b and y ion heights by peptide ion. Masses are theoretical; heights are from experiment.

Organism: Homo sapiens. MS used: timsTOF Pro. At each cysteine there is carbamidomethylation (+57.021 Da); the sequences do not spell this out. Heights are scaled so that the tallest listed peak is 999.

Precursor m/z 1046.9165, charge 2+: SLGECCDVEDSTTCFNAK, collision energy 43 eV
258.145 965 b3
387.187 435 b4
639.292 469 y5
707.249 890 b6
740.340 659 y6
822.276 394 b7
841.387 999 y7
921.344 727 b8
928.419 320 y8
1043.446 510 y9
1050.387 462 b9
1165.414 619 b10
1172.489 720 y10
1252.446 517 b11
1271.557 265 y11
1386.584 313 y12
1454.541 659 b13
1546.615 231 y13

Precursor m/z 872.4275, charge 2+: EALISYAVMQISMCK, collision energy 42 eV
307.143 518 y2
314.171 556 b3
427.255 563 b4
514.287 999 b5
525.216 879 y4
638.300 563 y5
677.350 481 b6
748.388 766 b7
766.359 639 y6
847.456 360 b8
897.399 917 y7
996.468 473 y8
1067.505 804 y9
1230.568 346 y10
1317.600 436 y11

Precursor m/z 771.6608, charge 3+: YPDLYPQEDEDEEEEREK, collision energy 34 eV
489.234 703 b4
690.342 663 y5
831.342 999 y13^2
948.427 408 y7
969.416 735 y15^2
1365.548 248 b11
1661.677 328 y13

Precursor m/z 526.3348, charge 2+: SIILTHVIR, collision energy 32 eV
288.203 282 y2
314.207 329 b3
387.271 372 y3
524.330 560 y4
625.378 443 y5
738.462 823 y6
851.546 999 y7

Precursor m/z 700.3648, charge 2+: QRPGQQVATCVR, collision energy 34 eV
535.266 462 y4
695.358 999 b6
865.464 186 b8
1115.563 470 y10
1126.542 216 b10
1225.611 179 b11

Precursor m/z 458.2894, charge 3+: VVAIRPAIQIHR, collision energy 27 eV
495.801 675 y8^2
552.343 981 y9^2
553.320 603 y4
587.862 999 y10^2
707.456 567 b7
737.442 747 y6
820.540 918 b8
834.494 81 y7

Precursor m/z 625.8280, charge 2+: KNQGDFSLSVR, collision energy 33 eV
361.219 999 y3
543.252 517 b5
561.336 631 y5
708.404 723 y6
823.431 347 y7
880.452 517 y8
977.469 545 b9
1008.511 234 y9
1122.554 581 y10

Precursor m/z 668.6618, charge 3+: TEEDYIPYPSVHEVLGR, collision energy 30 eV
287.171 725 y5^2
475.167 548 b4
497.277 607 y9^2
573.336 536 y5
578.809 999 y10^2
627.336 685 y11^2
638.230 353 b5
683.878 568 y12^2
710.394 424 y6
751.314 679 b6
765.409 529 y13^2
809.463 346 y7
886.923 607 b15^2
887.444 411 y15^2
896.495 340 y8
951.965 600 y16^2
993.548 189 y9
1156.611 575 y10
1253.664 542 y11

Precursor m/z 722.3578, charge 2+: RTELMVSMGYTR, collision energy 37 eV
496.251 386 y4
627.292 438 y5
631.323 683 b5
714.324 973 y6
730.392 973 b6
817.424 999 b7
944.433 464 y8
948.464 719 b8
1005.486 333 b9
1057.517 614 y9
1269.597 482 b11

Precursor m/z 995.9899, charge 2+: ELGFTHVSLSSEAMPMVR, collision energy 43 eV
447.224 581 b4
548.271 488 b5
685.330 635 b6
704.358 635 y6
784.399 581 b7
920.433 410 y8
984.515 999 b9
1007.465 457 y9
1071.547 310 b10
1120.549 449 y10
1207.581 349 y11
1306.649 511 y12

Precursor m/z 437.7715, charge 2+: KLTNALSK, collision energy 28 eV
347.229 446 y3
418.266 730 y4
457.277 730 b4
528.314 768 b5
532.309 999 y5
633.357 507 y6
641.398 377 b6
746.441 899 y7

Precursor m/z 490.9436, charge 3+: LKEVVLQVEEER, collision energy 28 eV
304.162 331 y2
371.229 206 b3
433.204 523 y3
455.292 235 b8^2
470.297 562 b4
562.247 999 y4
569.366 591 b5
661.315 424 y5
682.450 337 b6
789.374 543 y6
810.508 145 b7
902.458 154 y7
1001.526 263 y8

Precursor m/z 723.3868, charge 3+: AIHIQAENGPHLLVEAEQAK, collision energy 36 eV
218.150 502 y2
322.187 614 b3
346.208 624 y3
435.271 336 b4
439.230 702 b8^2
467.741 604 b9^2
546.288 185 y5
563.330 458 b5
584.797 770 b11^2
634.367 409 b6
641.339 619 b12^2
646.354 639 y12^2
675.331 312 y6
697.881 419 b13^2
703.375 419 y13^2
747.415 575 b14^2
763.410 999 b7
767.897 604 y14^2
774.399 439 y7
803.415 302 y15^2
811.936 229 b15^2
847.455 370 b16^2
867.444 624 y16^2
877.453 283 b8
887.483 351 y8
911.976 453 b17^2
923.987 443 y17^2
934.474 370 b9
992.516 414 y18^2
1000.567 283 y9
1011.524 370 b19^2
1031.527 249 b10
1234.679 268 y11